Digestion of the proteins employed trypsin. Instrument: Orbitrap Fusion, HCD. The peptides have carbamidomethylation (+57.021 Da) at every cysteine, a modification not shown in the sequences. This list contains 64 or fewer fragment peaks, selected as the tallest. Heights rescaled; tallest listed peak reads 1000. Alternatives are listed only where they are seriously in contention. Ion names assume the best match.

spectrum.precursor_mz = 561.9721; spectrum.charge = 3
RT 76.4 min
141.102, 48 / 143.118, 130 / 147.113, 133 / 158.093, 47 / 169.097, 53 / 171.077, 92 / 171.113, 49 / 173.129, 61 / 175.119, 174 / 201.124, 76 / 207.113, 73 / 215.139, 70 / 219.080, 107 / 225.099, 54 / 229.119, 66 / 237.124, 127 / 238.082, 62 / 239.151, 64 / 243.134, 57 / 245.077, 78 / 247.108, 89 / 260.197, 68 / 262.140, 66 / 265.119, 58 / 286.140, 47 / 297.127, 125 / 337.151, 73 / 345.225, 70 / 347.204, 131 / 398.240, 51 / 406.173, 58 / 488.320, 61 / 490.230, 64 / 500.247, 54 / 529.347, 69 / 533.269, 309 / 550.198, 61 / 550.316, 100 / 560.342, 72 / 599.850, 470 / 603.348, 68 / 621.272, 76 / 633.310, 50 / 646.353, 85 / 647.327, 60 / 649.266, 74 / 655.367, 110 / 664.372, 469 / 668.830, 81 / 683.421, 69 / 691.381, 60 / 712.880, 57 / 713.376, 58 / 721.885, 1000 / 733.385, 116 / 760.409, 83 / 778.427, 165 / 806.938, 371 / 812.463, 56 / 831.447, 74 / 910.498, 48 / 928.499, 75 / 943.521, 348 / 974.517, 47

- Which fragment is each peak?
  143.12 (GL-CO internal); 158.09 (y1-NH3); 171.11 (GL internal); 173.13 (LS-CO internal); 175.12 (y1); 201.12 (LS internal); 229.12 (LD internal); 245.08 (DE internal); 286.14 (GLD internal); 347.20 (y3); 500.25 (DEVR internal); 533.27 (y5); 550.32 (y10++); 599.85 (y11++); 646.35 (y6); 655.37 (y12-H2O++); 664.37 (y12++); 712.88 (y13-H2O++); 713.38 (y13-NH3++); 721.89 (y13++); 733.39 (y7); 778.43 (y14++); 806.94 (y15++); 943.52 (y9)

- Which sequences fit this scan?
  AGLDEVRPLSIGEATR (almost certain)

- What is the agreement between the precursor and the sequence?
  Since the calculated m/z is 561.9723, the error works out to -0.4 ppm.

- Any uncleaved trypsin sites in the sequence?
  Missed cleavages: none.